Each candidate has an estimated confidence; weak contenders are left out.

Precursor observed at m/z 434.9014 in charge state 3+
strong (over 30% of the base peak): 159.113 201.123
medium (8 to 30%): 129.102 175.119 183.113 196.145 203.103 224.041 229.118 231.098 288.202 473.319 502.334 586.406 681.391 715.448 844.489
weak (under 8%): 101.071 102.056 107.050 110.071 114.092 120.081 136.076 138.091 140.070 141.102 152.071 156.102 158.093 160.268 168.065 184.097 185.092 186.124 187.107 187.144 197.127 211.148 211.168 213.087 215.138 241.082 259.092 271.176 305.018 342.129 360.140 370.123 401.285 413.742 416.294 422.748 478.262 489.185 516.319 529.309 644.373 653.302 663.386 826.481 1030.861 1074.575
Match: DLTEEELGKIR - confident
Chemical formula: C55H95N15O21
Monoisotopic mass: 1301.6827 Da
Precursor mass error: -0.2 ppm
Bond coverage: 8 of 10
Peak identities:
immonium E 102.056
y1-NH3 158.093
y1 175.119
GK internal 186.124
LT-CO internal 187.144
LT-H2O internal 197.127
a2 201.123
TE-CO internal 203.103
TE-H2O internal 213.087
LT internal 215.138
b2 229.118
TE internal 231.098
EE-H2O internal 241.082
EE internal 259.092
y2-NH3 271.176
y2 288.202
TEE-H2O internal 342.129
TEE internal 360.140
y7-H2O(2+) 413.742
y3 416.294
y7(2+) 422.748
y4 473.319
y8-H2O(2+) 478.262
TEEE internal 489.185
y5 586.406
y6 715.448
y7-H2O 826.481
y7 844.489
y9 1074.575

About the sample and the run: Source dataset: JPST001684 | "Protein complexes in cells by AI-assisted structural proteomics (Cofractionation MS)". The sample was taken from Bacillus subtilis subsp. subtilis str. 168. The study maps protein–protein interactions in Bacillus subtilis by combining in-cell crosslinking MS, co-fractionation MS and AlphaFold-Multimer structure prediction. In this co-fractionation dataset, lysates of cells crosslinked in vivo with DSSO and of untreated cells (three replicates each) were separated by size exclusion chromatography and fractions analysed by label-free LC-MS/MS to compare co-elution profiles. Conditions of this sample: strain: 168. Digestion enzyme: trypsin. Data were collected on Q Exactive.